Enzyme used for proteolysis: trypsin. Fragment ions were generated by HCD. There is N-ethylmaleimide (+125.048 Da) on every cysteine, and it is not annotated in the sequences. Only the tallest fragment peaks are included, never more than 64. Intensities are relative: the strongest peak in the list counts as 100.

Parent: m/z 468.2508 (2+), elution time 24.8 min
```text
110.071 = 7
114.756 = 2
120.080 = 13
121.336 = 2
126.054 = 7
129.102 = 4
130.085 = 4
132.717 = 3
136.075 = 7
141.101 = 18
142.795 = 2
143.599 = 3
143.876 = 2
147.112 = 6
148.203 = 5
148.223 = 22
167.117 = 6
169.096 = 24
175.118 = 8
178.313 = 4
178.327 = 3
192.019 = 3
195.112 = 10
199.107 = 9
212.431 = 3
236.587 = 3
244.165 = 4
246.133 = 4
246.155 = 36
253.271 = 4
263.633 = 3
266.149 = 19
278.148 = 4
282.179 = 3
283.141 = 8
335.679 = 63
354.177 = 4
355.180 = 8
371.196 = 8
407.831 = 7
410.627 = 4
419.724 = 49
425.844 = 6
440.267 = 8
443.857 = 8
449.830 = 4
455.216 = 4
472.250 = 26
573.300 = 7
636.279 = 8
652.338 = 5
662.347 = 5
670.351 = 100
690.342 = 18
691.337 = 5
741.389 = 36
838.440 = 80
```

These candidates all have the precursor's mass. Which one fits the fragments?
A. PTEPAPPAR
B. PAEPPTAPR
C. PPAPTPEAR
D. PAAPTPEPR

PPAPTPEAR, option C.

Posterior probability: 99%
What each peak is:
- y(6), 670.351
- y(8), 838.440
- y(6) 2+, 335.679
- y(8) 2+, 419.724
- y(2), 246.155
- y(7), 741.389
- y(4), 472.250
- int. PA, 169.096
- b(3), 266.149
- int. PA-CO, 141.101
- b(7), 690.342
- b(2), 195.112
- int. PT, 199.107
- y(1), 175.118
- y(7) 2+, 371.196
- y(5), 573.300
- a(2), 167.117
- a(7), 662.347
- y(6)-H2O, 652.338
- y(5)-H2O 2+, 278.148